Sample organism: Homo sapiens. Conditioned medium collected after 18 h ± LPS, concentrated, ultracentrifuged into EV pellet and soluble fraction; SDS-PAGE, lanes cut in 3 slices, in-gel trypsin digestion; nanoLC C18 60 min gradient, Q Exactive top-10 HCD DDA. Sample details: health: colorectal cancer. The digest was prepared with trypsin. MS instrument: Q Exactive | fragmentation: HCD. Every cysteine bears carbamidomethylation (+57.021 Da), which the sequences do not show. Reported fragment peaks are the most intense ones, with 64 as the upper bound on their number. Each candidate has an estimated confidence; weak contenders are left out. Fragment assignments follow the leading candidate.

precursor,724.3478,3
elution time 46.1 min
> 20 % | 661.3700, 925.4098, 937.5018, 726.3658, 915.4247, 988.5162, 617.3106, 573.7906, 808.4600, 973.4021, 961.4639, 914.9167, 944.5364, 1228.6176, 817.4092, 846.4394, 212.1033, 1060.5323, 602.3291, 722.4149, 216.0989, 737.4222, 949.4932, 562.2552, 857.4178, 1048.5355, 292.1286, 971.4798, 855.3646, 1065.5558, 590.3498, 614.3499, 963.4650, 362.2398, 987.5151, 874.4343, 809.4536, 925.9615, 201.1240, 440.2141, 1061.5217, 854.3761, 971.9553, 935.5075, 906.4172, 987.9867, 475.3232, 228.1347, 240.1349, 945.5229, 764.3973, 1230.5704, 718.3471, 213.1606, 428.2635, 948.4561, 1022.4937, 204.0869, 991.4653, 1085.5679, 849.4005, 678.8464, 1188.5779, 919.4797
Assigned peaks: y3 (362.2398) | y4 (475.3232) | y5 (590.3498) | y6 (737.4222) | y7 (808.4600) | y8 (937.5018) | y9 (1065.5558) | y10 (1228.6176) | y12^2 (678.8464) | y15^2 (857.4178) | y16^2 (914.9167) | y17^2 (971.4798) | y8-18 (919.4797) | y9-17 (1048.5355) | y16-17^2 (906.4172) | b2-18 (212.1033) | b4-18 (440.2141) | b8-18 (854.3761) | b8-17 (855.3646) | b9-18 (925.4098) | precursor-18^3 (718.3471) | internal-GAY (292.1286) | y16^2 iso1 (915.4247)
Sequence: QTIDNS[Formyl]QGAYQEAFDISKK
P(correct): 0.85
Mods: formylation on S6
Precursor mass error: +1.7 ppm
Matched intensity: 38%
Source protein: 14-3-3 protein theta (YWHAQ, P27348)
Order not fixed by the main ion series: Q1-T2, N5-Q7, G8-A9, S17-K19